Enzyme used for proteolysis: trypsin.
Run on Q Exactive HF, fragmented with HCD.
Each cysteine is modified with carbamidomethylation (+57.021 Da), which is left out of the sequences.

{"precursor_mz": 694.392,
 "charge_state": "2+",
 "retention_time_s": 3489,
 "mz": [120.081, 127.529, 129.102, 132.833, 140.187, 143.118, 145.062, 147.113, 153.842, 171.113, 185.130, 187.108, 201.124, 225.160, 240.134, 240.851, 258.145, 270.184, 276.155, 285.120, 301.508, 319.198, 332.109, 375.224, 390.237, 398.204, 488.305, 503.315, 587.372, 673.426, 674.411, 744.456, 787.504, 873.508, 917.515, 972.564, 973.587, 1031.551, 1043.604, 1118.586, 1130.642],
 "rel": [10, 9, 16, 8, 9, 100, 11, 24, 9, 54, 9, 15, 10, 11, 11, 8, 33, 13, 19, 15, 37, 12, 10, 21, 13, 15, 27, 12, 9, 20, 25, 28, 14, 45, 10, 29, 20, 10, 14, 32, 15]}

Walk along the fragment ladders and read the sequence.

The precursor at m/z 694.392 with charge 2+ has a neutral mass of 1386.769 Da.

y series, read from the C-terminus, beginning at water plus a proton (19.018):
y1 147.113: +128.095 = K
y3 319.198: +172.085 = a gap that fits A + T (order open)
y4 390.237: +71.039 = A
y5 503.315: +113.078 = L/I
y7 673.426: +170.111 = a gap that fits A + V, or G + L/I (order open)
y8 744.456: +71.030 = A
y9 873.508: +129.052 = E
y10 972.564: +99.056 = V
y11 1043.604: +71.040 = A
y12 1130.642: +87.038 = S
Remainder from the last y ion to MH+: 257.13 = a gap that fits A + W, or E + K, or R + T (order open)

The b series goes from the N-terminus, and its starting value is a proton (1.007):
b2 145.062: +144.055 = a gap that fits G + S (order open)
b3 258.145: +113.083 = L/I

Combined: {144.055}LSAVEA{170.111}LA{172.085}K. These steps give only the mass of each gap. L stands for leucine or isoleucine, which have the same mass.

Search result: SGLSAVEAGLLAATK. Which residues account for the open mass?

SG accounts for the 144.055 gap (calc. 144.053).
GL accounts for the 170.111 gap (calc. 170.106).
AT accounts for the 172.085 gap (calc. 172.085).
Peptide mass: 1386.772 Da (calculated).

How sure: firm
Fragment annotation: 129.10 (y1-H2O+); 145.06 (b2+); 147.11 (y1+); 240.13 (b3-H2O+); 258.15 (b3+); 319.20 (y3+); 390.24 (y4+); 398.20 (b5-H2O+); 503.32 (y5+); 673.43 (y7+); 744.46 (y8+); 873.51 (y9+); 972.56 (y10+); 1043.60 (y11+); 1130.64 (y12+)